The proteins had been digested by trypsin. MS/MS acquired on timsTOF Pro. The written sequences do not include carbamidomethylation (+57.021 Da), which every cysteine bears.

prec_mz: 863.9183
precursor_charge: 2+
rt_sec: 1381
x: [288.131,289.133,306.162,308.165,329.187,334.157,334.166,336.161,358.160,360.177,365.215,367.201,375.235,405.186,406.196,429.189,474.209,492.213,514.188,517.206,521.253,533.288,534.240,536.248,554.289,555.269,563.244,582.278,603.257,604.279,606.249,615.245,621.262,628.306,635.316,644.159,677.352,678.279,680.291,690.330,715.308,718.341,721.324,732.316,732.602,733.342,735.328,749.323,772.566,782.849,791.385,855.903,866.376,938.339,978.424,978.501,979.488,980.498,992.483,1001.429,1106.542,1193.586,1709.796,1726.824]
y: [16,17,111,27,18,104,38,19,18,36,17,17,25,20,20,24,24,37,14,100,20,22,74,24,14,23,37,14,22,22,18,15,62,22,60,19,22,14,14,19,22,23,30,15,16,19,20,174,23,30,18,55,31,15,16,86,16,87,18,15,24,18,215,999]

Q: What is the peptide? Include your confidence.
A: WFAESGAPFVMEVTR [0.99]

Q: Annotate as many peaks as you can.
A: a2 at 306.162 | b2 at 334.157 | y3 at 375.235 | b3 at 405.186 | b4 at 534.240 | b5-H2O at 603.257 | PFVME internal at 604.279 | b5 at 621.262 | y5 at 635.316 | b6 at 678.279 | a7 at 721.324 | b7 at 749.323 | y8 at 978.501 | y10 at 1106.542 | y11 at 1193.586 | parent at 1726.824

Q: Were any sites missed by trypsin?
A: None.

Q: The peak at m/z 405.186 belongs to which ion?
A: The peak at m/z 405.186 is the ion b3, which here means the first 3 residues (WFA), charge 1+.

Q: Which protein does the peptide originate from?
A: UTP--glucose-1-phosphate uridylyltransferase (Amuc_1741, B2UMK3), residues 228 to 242.